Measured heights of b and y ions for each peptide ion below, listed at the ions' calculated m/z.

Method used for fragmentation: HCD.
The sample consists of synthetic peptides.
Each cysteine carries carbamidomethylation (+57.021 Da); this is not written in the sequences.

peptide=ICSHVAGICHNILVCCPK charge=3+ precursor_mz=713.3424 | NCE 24
147.113 33 y1+
244.166 28 y2+
274.122 23 b2+
564.227 17 y4+
568.260 29 b10++
570.786 31 y9++
597.281 25 b5+
625.282 62 b11++
650.802 13 y10++
663.295 23 y5+
668.318 25 b6+
681.824 71 b12++
707.344 44 y11++
735.854 20 y12++
738.366 26 b13++
771.373 40 y13++
776.379 48 y6+
787.900 20 b14++
820.907 34 y14++
889.437 47 y15++
889.463 47 y7+
932.953 100 y16++
1003.506 30 y8+

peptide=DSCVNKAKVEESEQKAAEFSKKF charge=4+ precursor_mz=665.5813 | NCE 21
166.086 67 y1+
203.066 17 b2+
294.181 60 y2+
452.221 21 b8++
464.250 35 y8++
501.755 34 b9++
566.277 35 b10++
586.297 42 y15+++
592.327 41 y10++
601.956 45 b16+++
625.635 22 b17+++
668.649 37 b18+++
700.364 31 y12++
733.387 29 y19+++
738.835 30 b13++
766.409 34 y20+++
789.381 95 b21+++
802.865 31 b14++
819.753 40 y21+++
829.407 38 y14++
832.080 100 b22+++
856.456 27 y7+
866.912 27 b15++
878.941 23 y15++
903.435 20 b8+

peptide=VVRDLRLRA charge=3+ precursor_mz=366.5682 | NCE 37
199.144 8 b2+
235.640 1 b4++
246.156 3 y2+
258.174 3 y4++
314.716 100 y5++
355.245 17 b3+
359.240 18 y3+
370.232 3 b6++
372.230 3 y6++
426.774 1 b7++
450.280 1 y7++
470.272 43 b4+
499.815 1 y8++
515.341 1 y4+
583.356 1 b5+
628.425 1 y5+
743.452 1 y6+

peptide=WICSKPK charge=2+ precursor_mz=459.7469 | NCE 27
147.113 2 y1+
244.166 12 y2+
300.171 17 b2+
310.165 2 y5++
366.707 3 y6++
372.261 2 y3+
459.293 9 y4+
547.233 1 b4+
619.323 100 y5+
675.328 1 b5+
732.407 25 y6+
772.381 1 b6+

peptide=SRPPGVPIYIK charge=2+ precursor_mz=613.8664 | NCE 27
147.113 70 y1+
244.140 61 b2+
260.197 61 y2+
341.193 1 b3+
346.198 38 b7++
402.740 27 b8++
423.260 38 y3+
443.773 1 y8++
484.272 92 b9++
492.300 24 y9++
495.267 2 b5+
536.344 2 y4+
540.814 24 b10++
570.350 1 y10++
594.336 52 b6+
633.397 32 y5+
691.389 1 b7+
789.487 3 y7+
804.473 71 b8+
967.536 100 b9+
983.592 64 y9+
1080.620 56 b10+

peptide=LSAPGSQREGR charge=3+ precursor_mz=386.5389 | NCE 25
175.119 1 y1+
201.123 7 b2+
232.140 4 y2+
272.160 1 b3+
323.175 1 y5++
361.183 1 y3+
366.691 1 y6++
395.202 5 y7++
443.728 68 y8++
479.247 57 y9++
522.763 100 y10++
789.396 1 y7+
886.449 1 y8+

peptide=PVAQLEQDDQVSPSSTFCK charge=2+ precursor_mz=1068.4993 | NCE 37
147.113 10 y1+
197.128 100 b2+
268.166 78 b3+
307.143 79 y2+
396.224 77 b4+
454.212 43 y3+
509.308 21 b5+
555.260 27 y4+
638.351 11 b6+
642.292 25 y5+
729.324 18 y6+
766.409 5 b7+
826.376 97 y7+
881.436 5 b8+
913.408 61 y8+
996.463 5 b9+
1012.477 11 y9+
1124.522 9 b10+
1140.535 4 y10+
1223.590 2 b11+
1255.562 6 y11+
1370.589 5 y12+
1498.648 3 y13+
1627.690 2 y14+

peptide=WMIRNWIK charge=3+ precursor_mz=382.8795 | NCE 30
147.113 96 y1+
260.197 37 y2+
351.181 18 b5++
358.714 3 y5++
415.256 29 y6++
446.276 2 y3+
480.776 94 y7++
500.763 2 b7++
560.319 5 y4+
701.355 100 b5+
716.420 12 y5+
829.504 7 y6+
887.435 2 b6+

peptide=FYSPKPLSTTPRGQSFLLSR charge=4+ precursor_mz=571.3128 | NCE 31
175.119 10 y1+
262.151 2 y2+
311.139 9 b2+
375.235 10 y3+
398.171 4 b3+
488.319 8 y4+
553.977 5 y15+++
580.830 22 y10++
596.676 10 y16+++
629.027 3 y17+++
631.354 8 y11++
635.388 1 y5+
658.037 23 y18+++
681.878 8 y12++
688.372 2 b12++
703.377 2 b19+++
712.392 3 y19+++
716.883 1 b13++
725.394 22 y13++
781.936 7 y14++
824.428 3 b15++
830.462 100 y15++
894.510 6 y16++
907.500 1 y8+
943.036 4 y17++

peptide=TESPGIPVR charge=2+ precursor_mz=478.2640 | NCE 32
175.119 9 y1+
231.098 69 b2+
242.666 1 y4++
274.187 2 y2+
318.130 15 b3+
319.703 55 y6++
363.219 9 y7++
371.240 58 y3+
484.324 12 y4+
541.346 36 y5+
585.288 1 b6+
638.398 100 y6+
725.430 100 y7+
854.473 4 y8+

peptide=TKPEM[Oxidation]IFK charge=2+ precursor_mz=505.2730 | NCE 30
147.113 8 y1+
230.150 27 b2+
294.181 3 y2+
390.702 16 y6++
454.749 5 y7++
554.301 3 y4+
683.343 2 y5+
780.396 100 y6+
863.433 2 b7+

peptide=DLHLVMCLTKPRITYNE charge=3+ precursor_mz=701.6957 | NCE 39
148.060 33 y1+
229.118 9 b2+
240.134 5 b4++
262.103 9 y2+
366.177 100 b3+
479.261 39 b4+
578.330 29 b5+
709.370 12 b6+
795.400 2 y6+
869.401 6 b7+
892.452 38 y7+
1020.547 8 y8+
1121.595 14 y9+
1234.679 4 y10+
1394.710 2 y11+

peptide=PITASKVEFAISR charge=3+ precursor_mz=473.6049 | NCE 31
175.119 18 y1+
211.144 26 b2+
262.151 9 y2+
312.192 6 b3+
349.216 2 b7++
375.235 11 y3+
383.229 4 b4+
413.737 1 b8++
446.272 26 y4+
470.261 4 b5+
475.277 13 y8++
518.793 24 y9++
554.311 15 y10++
593.341 44 y5+
598.356 5 b6+
604.835 100 y11++
622.848 3 b12++
661.377 28 y12++
722.383 65 y6+
821.452 52 y7+
826.467 1 b8+
949.547 8 y8+
1036.579 10 y9+
1107.616 4 y10+

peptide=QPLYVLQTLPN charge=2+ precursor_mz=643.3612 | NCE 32
133.061 5 y1+
230.114 100 y2+
343.198 4 y3+
601.334 5 b5+
714.419 8 b6+
842.477 3 b7+